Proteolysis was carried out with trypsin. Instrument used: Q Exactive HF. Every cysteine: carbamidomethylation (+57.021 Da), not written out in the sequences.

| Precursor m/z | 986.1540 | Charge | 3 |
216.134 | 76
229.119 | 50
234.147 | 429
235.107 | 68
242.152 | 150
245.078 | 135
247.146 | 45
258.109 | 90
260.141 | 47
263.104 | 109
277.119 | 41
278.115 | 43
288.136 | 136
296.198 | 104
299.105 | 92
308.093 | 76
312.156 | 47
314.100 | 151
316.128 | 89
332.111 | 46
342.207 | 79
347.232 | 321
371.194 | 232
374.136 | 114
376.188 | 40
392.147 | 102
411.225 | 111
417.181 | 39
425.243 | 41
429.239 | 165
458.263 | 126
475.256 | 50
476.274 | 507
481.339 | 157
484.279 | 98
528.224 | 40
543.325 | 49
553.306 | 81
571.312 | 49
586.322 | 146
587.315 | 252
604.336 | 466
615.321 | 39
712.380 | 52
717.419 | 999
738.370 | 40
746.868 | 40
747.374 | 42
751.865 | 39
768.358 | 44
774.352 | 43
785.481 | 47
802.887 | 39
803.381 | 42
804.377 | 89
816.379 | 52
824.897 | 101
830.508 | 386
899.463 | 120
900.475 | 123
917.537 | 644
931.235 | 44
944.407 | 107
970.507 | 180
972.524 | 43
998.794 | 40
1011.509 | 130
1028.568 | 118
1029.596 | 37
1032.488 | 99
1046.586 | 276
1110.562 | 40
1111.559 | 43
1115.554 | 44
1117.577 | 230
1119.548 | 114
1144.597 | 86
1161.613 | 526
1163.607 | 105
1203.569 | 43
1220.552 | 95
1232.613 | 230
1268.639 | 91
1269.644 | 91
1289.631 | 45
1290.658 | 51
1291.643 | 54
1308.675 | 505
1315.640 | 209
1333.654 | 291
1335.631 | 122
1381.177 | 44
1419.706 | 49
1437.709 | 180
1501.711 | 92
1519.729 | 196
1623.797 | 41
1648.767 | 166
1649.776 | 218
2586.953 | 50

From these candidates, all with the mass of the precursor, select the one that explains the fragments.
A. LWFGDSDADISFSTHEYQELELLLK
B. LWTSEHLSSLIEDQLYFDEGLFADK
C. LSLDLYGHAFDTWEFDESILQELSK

Select C (LSLDLYGHAFDTWEFDESILQELSK). A count of matched b and y ions gives 0 for A, 0 for B and 21 for C.

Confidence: 99%
Labelled peaks: 216.134: y2-H2O | 229.119: internal-LD | 234.147: y2 | 242.152: internal-LQ | 245.078: internal-DE | 258.109: internal-QE | 260.141: internal-TW-CO | 263.104: internal-FD | 277.119: internal-EF | 288.136: internal-TW | 296.198: b3-H2O | 314.100: internal-DES-H2O | 332.111: internal-DES | 342.207: internal-LDL | 347.232: y3 | 371.194: internal-LQE | 374.136: internal-EFD-H2O | 392.147: internal-EFD | 411.225: b4-H2O | 417.181: internal-TWE | 429.239: b4 | 458.263: y4-H2O | 476.274: y4 | 484.279: internal-ILQE | 586.322: y5-H2O | 587.315: y5-NH3 | 604.336: y5 | 717.419: y6 | 824.897: b14^2 | 830.508: y7 | 899.463: b8 | 917.537: y8 | 970.507: b9 | 1028.568: y9-H2O | 1046.586: y9 | 1117.577: b10 | 1144.597: y10-NH3 | 1161.613: y10 | 1232.613: b11 | 1290.658: y11-H2O | 1291.643: y11-NH3 | 1308.675: y11 | 1315.640: b12-H2O | 1333.654: b12 | 1419.706: y12-H2O | 1437.709: y12 | 1501.711: b13-H2O | 1519.729: b13 | 1623.797: y13 | 1648.767: b14 | 1649.776: b14 13C